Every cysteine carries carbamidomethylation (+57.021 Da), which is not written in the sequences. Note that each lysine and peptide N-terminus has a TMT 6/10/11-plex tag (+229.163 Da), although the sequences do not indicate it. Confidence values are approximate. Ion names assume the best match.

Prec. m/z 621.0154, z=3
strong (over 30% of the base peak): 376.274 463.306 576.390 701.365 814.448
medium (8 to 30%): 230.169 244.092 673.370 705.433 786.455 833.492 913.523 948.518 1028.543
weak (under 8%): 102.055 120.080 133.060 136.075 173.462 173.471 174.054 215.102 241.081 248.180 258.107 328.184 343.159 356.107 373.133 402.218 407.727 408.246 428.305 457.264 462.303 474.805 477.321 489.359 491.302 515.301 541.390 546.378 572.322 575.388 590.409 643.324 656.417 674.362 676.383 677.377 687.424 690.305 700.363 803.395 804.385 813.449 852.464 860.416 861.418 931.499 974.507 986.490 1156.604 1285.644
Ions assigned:
y(1) 376.274
y(2) 463.306
y(3) 576.390
y(4) 705.433
y(5) 833.492
y(6) 948.518
b(2) 402.218
b(3) 515.301
b(4) 572.322
b(5) 701.365
b(6) 814.448
b(7) 913.523
b(8) 1028.543
b(9) 1156.604
b(10) 1285.644
y(4)-H2O 687.424
y(5)-H2O++ 408.246
y(6)-NH3 931.499
a(5) 673.370
a(6) 786.455
internal VD 215.102
internal DQ 244.092
internal QE 258.107
internal IVD 328.184
internal VDQ 343.159
internal DQE 373.133
imm(E) 102.055
whole tag 230.169
Candidate peptides:
1) GDLGEIVDQELSK | confident, 99%
Modified residues: only the fixed ones
Elemental formula: C75[13C]8H139N17[15N]2O28
Calculated monoisotopic mass: 1860.0246 Da
Error: -0.1 ppm
Matched intensity: 79%
Cleavages seen: 11 of 12
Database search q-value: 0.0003
Protein's organism: Chaetomium thermophilum
Order not shown by the fragments: G1-D2

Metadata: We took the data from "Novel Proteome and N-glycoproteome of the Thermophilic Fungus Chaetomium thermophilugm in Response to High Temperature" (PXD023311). Sample: Thermochaetoides thermophila. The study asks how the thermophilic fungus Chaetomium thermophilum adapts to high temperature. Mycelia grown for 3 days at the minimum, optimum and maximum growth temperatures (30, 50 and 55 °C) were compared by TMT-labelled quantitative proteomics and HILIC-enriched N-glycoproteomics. Sample conditions: strain: CGMCC 3.17990; material: mycelium; medium: CCM medium; time: 3 days growth; temperature: 30, 50 and 55 °C mixed in one TMT set; fraction: 7. The sample was digested using trypsin. Setup: Q Exactive Plus, HCD.